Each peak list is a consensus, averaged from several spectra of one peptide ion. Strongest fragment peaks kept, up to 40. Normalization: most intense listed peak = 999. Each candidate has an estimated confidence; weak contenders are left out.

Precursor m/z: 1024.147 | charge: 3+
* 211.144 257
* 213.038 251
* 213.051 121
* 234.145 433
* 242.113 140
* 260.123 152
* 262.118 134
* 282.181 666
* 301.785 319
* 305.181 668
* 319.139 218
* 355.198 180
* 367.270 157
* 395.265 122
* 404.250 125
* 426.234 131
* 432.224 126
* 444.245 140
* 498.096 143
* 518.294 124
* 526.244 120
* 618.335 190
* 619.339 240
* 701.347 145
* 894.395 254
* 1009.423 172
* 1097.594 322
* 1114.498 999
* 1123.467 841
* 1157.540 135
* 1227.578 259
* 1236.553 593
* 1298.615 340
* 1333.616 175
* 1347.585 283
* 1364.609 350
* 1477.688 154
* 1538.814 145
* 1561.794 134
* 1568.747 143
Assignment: TASLAQEGATSSAVGF[+0.9840]NIQLNDC[+57.0215]DTNVASK [0.90]
Modified residues: deamidation on F16 and carbamidomethylation on C23; Calculated monoisotopic mass: 3069.4197 Da; Matched intensity: 50%; Protein: Type-1 fimbrial protein, A chain (fimA, P04128); Residues: 62-91; Organism: Escherichia coli
Peaks accounted for:
ion	m/z
y2+	234.145
y3+	305.181
y4+	404.250
y5+	518.294
y6+	619.339
y8+	894.395
y9+	1009.423
y10+	1123.467
y11+	1236.553
y12+	1364.609
y13+	1477.688
b3+	260.123
b5+	444.245
b7+	701.347
y12-NH3+	1347.585
b3-H2O+	242.113
b4-H2O+	355.198
b5-H2O+	426.234
b13-H2O+	1157.540

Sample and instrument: Derived from Escherichia coli. The data were collected using HCD fragmentation.